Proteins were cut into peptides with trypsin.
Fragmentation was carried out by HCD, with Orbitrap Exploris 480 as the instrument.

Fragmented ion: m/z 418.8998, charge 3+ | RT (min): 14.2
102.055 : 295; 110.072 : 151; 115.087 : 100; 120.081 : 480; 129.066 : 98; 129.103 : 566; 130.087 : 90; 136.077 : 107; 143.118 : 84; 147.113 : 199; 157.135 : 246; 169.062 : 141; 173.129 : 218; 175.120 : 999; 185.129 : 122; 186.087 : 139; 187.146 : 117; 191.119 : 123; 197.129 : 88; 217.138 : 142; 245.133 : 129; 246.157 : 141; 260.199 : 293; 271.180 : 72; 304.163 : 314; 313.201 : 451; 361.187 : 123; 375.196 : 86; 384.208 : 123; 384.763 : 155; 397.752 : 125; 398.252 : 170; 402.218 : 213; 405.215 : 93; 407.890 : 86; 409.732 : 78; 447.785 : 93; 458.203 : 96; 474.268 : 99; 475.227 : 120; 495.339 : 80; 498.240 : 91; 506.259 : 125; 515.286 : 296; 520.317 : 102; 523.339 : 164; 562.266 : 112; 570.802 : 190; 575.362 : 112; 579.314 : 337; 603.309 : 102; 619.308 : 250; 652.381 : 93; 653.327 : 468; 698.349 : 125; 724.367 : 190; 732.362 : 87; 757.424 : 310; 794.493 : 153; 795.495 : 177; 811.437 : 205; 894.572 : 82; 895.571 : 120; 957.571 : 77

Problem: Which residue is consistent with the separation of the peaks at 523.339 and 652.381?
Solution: The spacing comes out at 129.042. That corresponds to glutamate (E), residue mass 129.043.

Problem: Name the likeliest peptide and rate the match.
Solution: {"RGVPLEEVEAR": "99%"}

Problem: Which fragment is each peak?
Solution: 102.055: imm(E), 175.120: y1, 246.157: y2, 313.201: b3, 375.196: y3, 474.268: y4, 495.339: a5, 523.339: b5, 603.309: y5, 652.381: b6, 732.362: y6